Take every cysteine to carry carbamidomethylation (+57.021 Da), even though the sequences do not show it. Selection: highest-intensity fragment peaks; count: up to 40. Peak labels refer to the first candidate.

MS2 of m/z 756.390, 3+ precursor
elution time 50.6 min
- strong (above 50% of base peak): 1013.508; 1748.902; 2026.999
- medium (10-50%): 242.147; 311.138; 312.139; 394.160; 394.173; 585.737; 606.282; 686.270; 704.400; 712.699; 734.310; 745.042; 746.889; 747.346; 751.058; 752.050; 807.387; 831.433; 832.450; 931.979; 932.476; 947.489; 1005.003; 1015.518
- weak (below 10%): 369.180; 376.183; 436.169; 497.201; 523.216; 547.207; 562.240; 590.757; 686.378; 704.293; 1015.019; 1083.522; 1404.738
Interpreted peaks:
1013.508 → y19++
1748.902 → y17+
1005.003 → y19-NH3++
242.147 → b2+
931.979 → y18++
704.400 → y6+
831.433 → y16++
606.282 → b5+
832.450 → y7+
947.489 → y8+
1404.738 → y13+
686.378 → y6-H2O+
ID: LQYNSGSISSLAVN(+0.98)QTEAQKK
Probability: 0.85
Lower-ranked matches: other 0.15
Chemical formula: C96H159N27O36 | Share of listed intensity explained: 40% | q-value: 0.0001 | Order taken from the database: L1-Q2, G6-I8, S9-V13, T16-K21

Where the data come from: Material from Flavobacterium johnsoniae was analysed. Recorded for this sample: medium: CYE medium. The protease here was trypsin. Instrument of acquisition: timsTOF Pro.